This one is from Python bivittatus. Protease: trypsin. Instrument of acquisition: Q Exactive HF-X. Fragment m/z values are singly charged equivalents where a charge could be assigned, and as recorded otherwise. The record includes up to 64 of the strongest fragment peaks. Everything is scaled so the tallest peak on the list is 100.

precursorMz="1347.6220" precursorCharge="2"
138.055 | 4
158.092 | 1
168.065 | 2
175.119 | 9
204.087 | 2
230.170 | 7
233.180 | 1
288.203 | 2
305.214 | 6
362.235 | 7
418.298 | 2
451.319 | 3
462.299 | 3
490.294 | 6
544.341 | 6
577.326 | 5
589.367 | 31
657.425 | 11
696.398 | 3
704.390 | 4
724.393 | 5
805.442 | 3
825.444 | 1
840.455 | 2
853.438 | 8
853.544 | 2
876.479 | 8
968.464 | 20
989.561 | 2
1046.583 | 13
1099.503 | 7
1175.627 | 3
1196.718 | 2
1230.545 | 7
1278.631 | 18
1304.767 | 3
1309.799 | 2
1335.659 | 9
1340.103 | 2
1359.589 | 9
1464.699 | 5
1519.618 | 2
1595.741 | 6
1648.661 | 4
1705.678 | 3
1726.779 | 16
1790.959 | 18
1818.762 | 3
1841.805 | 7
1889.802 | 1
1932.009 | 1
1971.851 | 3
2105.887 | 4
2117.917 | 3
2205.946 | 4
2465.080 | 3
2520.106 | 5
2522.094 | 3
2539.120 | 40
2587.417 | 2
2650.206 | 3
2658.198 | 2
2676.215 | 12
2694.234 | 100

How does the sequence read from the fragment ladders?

Given a precursor m/z of 1347.6220 and a charge of 2+, the neutral mass equals 2693.229 Da.

In the y series, reading runs from the C-terminus and begins at water plus a proton (19.018):
y1 175.119: +156.101 = R
y2 288.203: +113.084 = L/I
y(n) 589.367: +301.164 = an open gap
y(n) 704.390: +115.023 = D
y(n) 805.442: +101.052 = T
y(n) 876.479: +71.037 = A
y(n) 989.561: +113.082 = L/I
y(n) 1046.583: +57.022 = G
y(n) 1175.627: +129.044 = E
y(n) 1335.659: +160.032 = C(+57.02)
y(n) 1464.699: +129.040 = E
y(n) 1595.741: +131.042 = M
y(n) 1726.779: +131.038 = M
y(n) 1841.805: +115.026 = D
y(n) 2117.917: +276.112 = maybe E + F; order not shown
MH+ exceeds the last y ion by 576.32, corresponding to an open gap

b series read N-terminus first; origin at a proton (1.007):
b1 362.235: +361.228 = G with the terminal +304.21
b2 490.294: +128.059 = Q
b3 577.326: +87.032 = S
b4 724.393: +147.067 = F
b5 853.438: +129.045 = E
b6 968.464: +115.026 = D
b7 1099.503: +131.039 = M
b8 1230.545: +131.042 = M
b9 1359.589: +129.044 = E
b10 1519.618: +160.029 = C(+57.02)
b11 1648.661: +129.043 = E
b12 1705.678: +57.017 = G
b13 1818.762: +113.084 = L/I
b14 1889.802: +71.040 = A
b16 2105.887: +216.085 = maybe D + T, or E + S; order not shown

These singly charged ions give only part of the sequence: [+304.2071]-GQSFEDMMEC[+57.0215]EGLATD[gap 301.164]LR. Mass does not tell L from I, so L stands for either.

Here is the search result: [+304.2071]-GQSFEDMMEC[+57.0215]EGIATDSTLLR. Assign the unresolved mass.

301.164: STL, 301.164 by calculation
The whole peptide comes to 2693.231 Da, against 2693.229 measured.

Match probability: 99%
Peak assignments: precursor at 2694.234, y5 at 589.367, b6 at 968.464, y15 at 1726.779, y10 at 1046.583, y1 at 175.119, y12 at 1335.659, b9 at 1359.589, y8 at 876.479, b5 at 853.438, b8 at 1230.545, b7 at 1099.503, y16 at 1841.805, b1 at 362.235, y14 at 1595.741, intact tag at 305.214, b2 at 490.294, y13 at 1464.699, b3 at 577.326, b4 at 724.393, b20 at 2520.106, b11 at 1648.661, b16 at 2105.887, y6 at 704.390, b12 at 1705.678, y11 at 1175.627, y7 at 805.442, a4 at 696.398, b13 at 1818.762, y18 at 2117.917, a2 at 462.299, y9 at 989.561, y2 at 288.203, b10 at 1519.618, b14 at 1889.802, a5 at 825.444, y1-NH3 at 158.092